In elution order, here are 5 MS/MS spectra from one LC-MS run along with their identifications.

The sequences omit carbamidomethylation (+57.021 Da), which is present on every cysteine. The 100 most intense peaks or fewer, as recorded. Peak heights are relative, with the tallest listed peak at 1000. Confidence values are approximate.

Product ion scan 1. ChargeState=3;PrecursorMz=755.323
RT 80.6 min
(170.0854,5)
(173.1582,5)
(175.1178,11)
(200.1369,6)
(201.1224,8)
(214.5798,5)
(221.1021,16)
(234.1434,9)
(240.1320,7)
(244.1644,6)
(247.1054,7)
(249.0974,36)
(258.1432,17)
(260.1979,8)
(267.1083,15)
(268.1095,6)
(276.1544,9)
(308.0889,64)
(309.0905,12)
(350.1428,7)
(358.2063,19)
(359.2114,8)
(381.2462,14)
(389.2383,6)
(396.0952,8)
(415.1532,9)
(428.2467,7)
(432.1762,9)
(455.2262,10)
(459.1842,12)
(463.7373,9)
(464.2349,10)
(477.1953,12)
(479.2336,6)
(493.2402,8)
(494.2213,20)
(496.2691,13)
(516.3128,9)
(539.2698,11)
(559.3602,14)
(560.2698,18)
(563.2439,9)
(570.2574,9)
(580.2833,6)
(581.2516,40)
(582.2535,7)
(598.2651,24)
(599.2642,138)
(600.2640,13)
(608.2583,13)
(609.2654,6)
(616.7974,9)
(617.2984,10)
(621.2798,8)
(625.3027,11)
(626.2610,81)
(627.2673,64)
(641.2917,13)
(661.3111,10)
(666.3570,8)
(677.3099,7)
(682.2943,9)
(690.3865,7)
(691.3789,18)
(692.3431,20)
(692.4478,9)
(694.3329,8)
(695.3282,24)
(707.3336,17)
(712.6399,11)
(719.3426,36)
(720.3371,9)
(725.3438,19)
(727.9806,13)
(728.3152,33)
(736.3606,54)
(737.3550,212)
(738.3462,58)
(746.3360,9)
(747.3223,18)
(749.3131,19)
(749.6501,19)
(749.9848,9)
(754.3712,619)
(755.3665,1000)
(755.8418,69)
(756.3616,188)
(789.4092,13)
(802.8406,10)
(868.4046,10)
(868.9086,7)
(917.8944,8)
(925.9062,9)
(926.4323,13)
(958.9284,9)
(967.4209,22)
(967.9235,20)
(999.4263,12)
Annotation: 276.1544 = y(2); 661.3111 = y(5); 789.4092 = y(6); 463.7373 = y(7)^2+; 747.3223 = y(12)^2+; 868.4046 = y(14)^2+; 925.9062 = y(15)^2+; 999.4263 = y(16)^2+; 267.1083 = b(2); 258.1432 = y(2)-H2O; 455.2262 = y(7)-NH3^2+; 802.8406 = y(13)-H2O^2+; 967.4209 = y(16)-CH4SO^2+; 249.0974 = b(2)-H2O; 350.1428 = b(3)-CH4SO; 749.3131 = precursor-H2O^3+; 268.1095 = b(2) isotope; 464.2349 = y(7)^2+ isotope; 749.6501 = precursor-H2O^3+ isotope; 749.9848 = precursor-H2O^3+ 2nd isotope; 868.9086 = y(14)^2+ isotope; 967.9235 = y(16)-CH4SO^2+ isotope
Putative IDs:
1) EHM[+15.9949]DLEHDAEDHKQQEEK	0.90
Mods: oxidation on M3
Matched intensity: 8%
Bond coverage: 8 of 17
Precursor neutral mass: 2262.947 Da

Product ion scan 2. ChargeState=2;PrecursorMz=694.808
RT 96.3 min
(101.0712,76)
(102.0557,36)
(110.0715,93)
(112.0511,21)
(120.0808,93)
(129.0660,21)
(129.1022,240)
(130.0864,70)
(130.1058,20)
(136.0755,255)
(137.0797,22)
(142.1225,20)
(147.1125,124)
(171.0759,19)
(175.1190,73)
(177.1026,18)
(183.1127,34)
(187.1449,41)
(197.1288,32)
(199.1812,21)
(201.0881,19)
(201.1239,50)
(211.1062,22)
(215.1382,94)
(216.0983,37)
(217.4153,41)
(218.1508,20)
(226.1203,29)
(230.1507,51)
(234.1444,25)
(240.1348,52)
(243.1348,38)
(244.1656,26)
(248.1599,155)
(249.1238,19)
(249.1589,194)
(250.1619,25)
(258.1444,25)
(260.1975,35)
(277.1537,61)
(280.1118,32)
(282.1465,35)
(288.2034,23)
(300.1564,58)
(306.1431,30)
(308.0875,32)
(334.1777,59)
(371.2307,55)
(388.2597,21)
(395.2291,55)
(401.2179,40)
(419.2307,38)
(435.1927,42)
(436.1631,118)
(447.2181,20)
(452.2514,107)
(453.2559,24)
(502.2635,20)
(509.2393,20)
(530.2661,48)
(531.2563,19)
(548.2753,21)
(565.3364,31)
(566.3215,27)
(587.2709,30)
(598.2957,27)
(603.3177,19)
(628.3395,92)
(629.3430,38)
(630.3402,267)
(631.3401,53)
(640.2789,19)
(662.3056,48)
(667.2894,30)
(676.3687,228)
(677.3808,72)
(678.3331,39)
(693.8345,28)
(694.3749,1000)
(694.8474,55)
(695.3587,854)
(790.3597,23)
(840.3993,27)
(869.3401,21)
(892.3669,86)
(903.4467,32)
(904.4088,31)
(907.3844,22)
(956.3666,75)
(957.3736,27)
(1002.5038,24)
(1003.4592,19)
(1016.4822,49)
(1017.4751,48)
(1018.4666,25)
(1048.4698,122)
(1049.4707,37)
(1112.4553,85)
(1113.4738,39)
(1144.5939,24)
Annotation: 175.1190 = y(1); 667.2894 = y(6); 869.3401 = y(8); 956.3666 = y(9); 1112.4553 = y(11); 277.1537 = b(2); 334.1777 = b(3); 1048.4698 = y(11)-CH4SO; 502.2635 = b(5)-H2O; 249.1589 = a(2); 136.0755 = Imm-Y; 137.0797 = Imm-Y isotope; 250.1619 = a(2) isotope; 957.3736 = y(9) isotope; 1049.4707 = y(11)-CH4SO isotope
Putative IDs:
1) YIGVSSDNM[+15.9949]GSSR	0.99
Mods: oxidation on M9
Matched intensity: 16%
Bond coverage: 6 of 12
Precursor neutral mass: 1387.601 Da

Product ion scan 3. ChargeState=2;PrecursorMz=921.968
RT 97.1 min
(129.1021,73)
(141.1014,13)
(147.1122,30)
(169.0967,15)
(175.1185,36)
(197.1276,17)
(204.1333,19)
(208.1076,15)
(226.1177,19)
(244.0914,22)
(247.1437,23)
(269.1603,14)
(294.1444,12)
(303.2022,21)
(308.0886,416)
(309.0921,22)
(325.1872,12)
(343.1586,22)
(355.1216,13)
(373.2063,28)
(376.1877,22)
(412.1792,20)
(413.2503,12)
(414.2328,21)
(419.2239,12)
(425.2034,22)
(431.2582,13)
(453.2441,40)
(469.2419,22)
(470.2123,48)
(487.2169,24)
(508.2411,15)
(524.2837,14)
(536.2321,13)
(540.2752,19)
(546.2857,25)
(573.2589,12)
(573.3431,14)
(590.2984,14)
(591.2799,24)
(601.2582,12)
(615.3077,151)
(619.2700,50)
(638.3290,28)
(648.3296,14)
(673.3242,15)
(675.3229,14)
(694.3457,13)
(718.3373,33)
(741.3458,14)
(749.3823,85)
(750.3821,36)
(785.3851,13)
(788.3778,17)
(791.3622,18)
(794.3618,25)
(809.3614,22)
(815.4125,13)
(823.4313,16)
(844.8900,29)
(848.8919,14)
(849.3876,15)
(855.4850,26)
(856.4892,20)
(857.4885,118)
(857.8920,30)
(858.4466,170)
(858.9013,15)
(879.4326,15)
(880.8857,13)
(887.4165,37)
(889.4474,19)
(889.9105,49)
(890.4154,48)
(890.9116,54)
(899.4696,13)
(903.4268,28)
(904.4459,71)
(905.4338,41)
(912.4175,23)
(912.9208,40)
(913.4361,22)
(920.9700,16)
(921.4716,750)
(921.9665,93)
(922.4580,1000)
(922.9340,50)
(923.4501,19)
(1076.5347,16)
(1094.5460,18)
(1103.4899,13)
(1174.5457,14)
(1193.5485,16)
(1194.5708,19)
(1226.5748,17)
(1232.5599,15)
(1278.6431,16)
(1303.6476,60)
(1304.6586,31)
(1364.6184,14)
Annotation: 147.1122 = y(1); 425.2034 = y(3); 749.3823 = y(6); 546.2857 = y(9)^2+; 1303.6476 = y(11); 169.0967 = b(2); 412.1792 = b(4); 540.2752 = b(5); 1094.5460 = b(10); 129.1021 = y(1)-H2O; 536.2321 = y(4)-NH3; 1076.5347 = b(10)-H2O; 141.1014 = a(2); 269.1603 = a(3); 913.4361 = precursor-NH3^2+; 921.9665 = precursor^2+; 750.3821 = y(6) isotope; 1304.6586 = y(11) isotope
Putative IDs:
1) APQDKPDDKVPVQYDK	0.90
Mods: none
Matched intensity: 12%
Bond coverage: 7 of 15
Precursor neutral mass: 1841.921 Da

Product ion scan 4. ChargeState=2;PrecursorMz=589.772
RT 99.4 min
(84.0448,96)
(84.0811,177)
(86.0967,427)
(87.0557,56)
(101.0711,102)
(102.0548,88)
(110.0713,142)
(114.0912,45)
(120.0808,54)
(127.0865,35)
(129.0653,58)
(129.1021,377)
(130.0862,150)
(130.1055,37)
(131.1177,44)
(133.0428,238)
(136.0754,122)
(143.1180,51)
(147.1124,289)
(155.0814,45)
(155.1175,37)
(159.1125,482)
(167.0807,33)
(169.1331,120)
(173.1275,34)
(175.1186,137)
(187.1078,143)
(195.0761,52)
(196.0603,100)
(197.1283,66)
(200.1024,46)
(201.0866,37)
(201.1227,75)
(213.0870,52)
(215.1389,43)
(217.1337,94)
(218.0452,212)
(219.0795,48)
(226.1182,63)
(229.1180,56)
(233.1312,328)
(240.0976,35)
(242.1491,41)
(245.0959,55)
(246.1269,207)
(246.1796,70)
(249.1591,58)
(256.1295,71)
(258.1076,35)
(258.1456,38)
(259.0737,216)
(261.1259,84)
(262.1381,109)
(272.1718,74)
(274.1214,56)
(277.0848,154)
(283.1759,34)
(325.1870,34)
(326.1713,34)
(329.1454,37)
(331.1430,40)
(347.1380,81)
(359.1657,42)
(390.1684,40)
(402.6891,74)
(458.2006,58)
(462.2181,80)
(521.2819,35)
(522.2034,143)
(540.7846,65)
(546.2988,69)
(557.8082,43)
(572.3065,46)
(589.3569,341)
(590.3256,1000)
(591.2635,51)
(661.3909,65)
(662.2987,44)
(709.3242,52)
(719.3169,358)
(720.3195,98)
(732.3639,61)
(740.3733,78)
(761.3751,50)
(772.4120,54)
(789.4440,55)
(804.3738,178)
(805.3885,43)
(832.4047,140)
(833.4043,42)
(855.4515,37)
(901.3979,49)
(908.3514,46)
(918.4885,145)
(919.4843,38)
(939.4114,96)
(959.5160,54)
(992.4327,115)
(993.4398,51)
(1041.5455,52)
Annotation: 147.1124 = y(1); 262.1381 = y(2); 462.2181 = y(4); 662.2987 = y(6); 719.3169 = y(7); 832.4047 = y(8); 992.4327 = y(9); 187.1078 = b(2); 347.1380 = b(3); 129.1021 = y(1)-H2O; 130.0862 = y(1)-NH3; 159.1125 = a(2); 240.0976 = int. GAE-H2O; 242.1491 = int. LGA; 258.1076 = int. GAE; 329.1454 = int. GAEA; 331.1430 = int. CLG; 84.0448 = Imm-E-H2O; 84.0811 = Imm-K-NH3; 86.0967 = Imm-L/I; 102.0548 = Imm-E; 133.0428 = Imm-C(cam); 130.1055 = y(1)-H2O isotope; 720.3195 = y(7) isotope; 833.4043 = y(8) isotope; 993.4398 = y(9) isotope
Putative IDs:
1) SVCLGAEAEDK	0.99
Mods: only the fixed ones
Matched intensity: 36%
Bond coverage: 7 of 10
Precursor neutral mass: 1177.529 Da
Probably co-isolated: M[+15.9949]LEQNTSIVK [z=2] - 246.1796 = y(2); 261.1259 = b(2); 390.1684 = b(3); 661.3909 = y(6); 789.4440 = y(7); 918.4885 = y(8)

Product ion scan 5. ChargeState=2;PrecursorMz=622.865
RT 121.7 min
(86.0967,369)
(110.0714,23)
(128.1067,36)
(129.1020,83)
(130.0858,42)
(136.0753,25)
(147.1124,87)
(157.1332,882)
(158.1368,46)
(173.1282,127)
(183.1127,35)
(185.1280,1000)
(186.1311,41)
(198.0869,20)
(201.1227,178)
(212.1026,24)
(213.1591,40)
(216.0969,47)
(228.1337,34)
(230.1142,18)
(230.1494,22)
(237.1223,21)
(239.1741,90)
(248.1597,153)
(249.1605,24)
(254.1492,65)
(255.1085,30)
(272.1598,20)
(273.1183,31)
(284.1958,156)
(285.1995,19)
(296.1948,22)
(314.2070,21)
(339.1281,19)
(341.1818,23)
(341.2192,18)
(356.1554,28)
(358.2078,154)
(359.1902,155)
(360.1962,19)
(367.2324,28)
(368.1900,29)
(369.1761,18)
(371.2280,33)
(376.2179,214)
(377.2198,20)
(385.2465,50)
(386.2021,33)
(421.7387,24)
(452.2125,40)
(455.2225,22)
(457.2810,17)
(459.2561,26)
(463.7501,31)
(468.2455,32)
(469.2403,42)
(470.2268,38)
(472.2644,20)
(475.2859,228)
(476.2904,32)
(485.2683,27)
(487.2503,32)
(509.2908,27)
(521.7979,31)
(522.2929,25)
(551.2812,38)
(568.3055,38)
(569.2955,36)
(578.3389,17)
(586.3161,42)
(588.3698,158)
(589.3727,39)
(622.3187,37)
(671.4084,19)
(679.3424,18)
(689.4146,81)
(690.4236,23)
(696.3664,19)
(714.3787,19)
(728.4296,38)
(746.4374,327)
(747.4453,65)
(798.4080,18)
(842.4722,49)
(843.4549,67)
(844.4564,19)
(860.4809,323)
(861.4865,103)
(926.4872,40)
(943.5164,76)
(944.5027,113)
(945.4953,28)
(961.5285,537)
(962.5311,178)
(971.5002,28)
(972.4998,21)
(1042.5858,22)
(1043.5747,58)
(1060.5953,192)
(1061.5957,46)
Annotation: 147.1124 = y(1); 248.1597 = y(2); 376.2179 = y(3); 475.2859 = y(4); 588.3698 = y(5); 689.4146 = y(6); 746.4374 = y(7); 860.4809 = y(8); 961.5285 = y(9); 1060.5953 = y(10); 185.1280 = b(2); 284.1958 = b(3); 385.2465 = b(4); 129.1020 = y(1)-H2O; 130.0858 = y(1)-NH3; 230.1494 = y(2)-H2O; 358.2078 = y(3)-H2O; 359.1902 = y(3)-NH3; 671.4084 = y(6)-H2O; 728.4296 = y(7)-H2O; 842.4722 = y(8)-H2O; 843.4549 = y(8)-NH3; 421.7387 = y(8)-H2O^2+; 943.5164 = y(9)-H2O; 944.5027 = y(9)-NH3; 472.2644 = y(9)-H2O^2+; 1042.5858 = y(10)-H2O; 1043.5747 = y(10)-NH3; 521.7979 = y(10)-H2O^2+; 522.2929 = y(10)-NH3^2+; 578.3389 = y(11)-H2O^2+; 367.2324 = b(4)-H2O; 157.1332 = a(2); 173.1282 = int. VT-CO; 183.1127 = int. VT-H2O; 198.0869 = int. TN-H2O; 201.1227 = int. VT; 212.1026 = int. QT-H2O; 213.1591 = int. LV; 216.0969 = int. TN; 228.1337 = int. VQ; 230.1142 = int. QT; 254.1492 = int. GTL-H2O; 255.1085 = int. TNG-H2O; 272.1598 = int. GTL; 273.1183 = int. TNG; 296.1948 = int. LVT-H2O; 314.2070 = int. LVT; 341.2192 = int. LVQ; 371.2280 = int. GTLV; 386.2021 = int. NGTL; 86.0967 = Imm-L/I; 158.1368 = a(2) isotope; 186.1311 = b(2) isotope; 249.1605 = y(2) isotope; 285.1995 = b(3) isotope; 360.1962 = y(3)-NH3 isotope; 377.2198 = y(3) isotope; 476.2904 = y(4) isotope; 589.3727 = y(5) isotope; 690.4236 = y(6) isotope; 747.4453 = y(7) isotope; 844.4564 = y(8)-NH3 isotope; 861.4865 = y(8) isotope; 962.5311 = y(9) isotope; 1061.5957 = y(10) isotope
Putative IDs:
1) ALVTNGTLVQTK	0.99
Mods: none
Matched intensity: 88%
Bond coverage: 10 of 11
Precursor neutral mass: 1243.715 Da

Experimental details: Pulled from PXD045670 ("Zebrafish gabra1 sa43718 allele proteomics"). organism=Danio rerio. Proteomics of whole brain homogenates from zebrafish larvae carrying the gabra1 sa43718 nonsense allele compared with wildtype siblings. Pools of nine brains per genotype with two biological replicates were analysed to find proteins with abnormal expression after loss of gabra1 function. Conditions of this sample: material: whole brain homogenate. Digestion: trypsin. Instrument used: Q Exactive.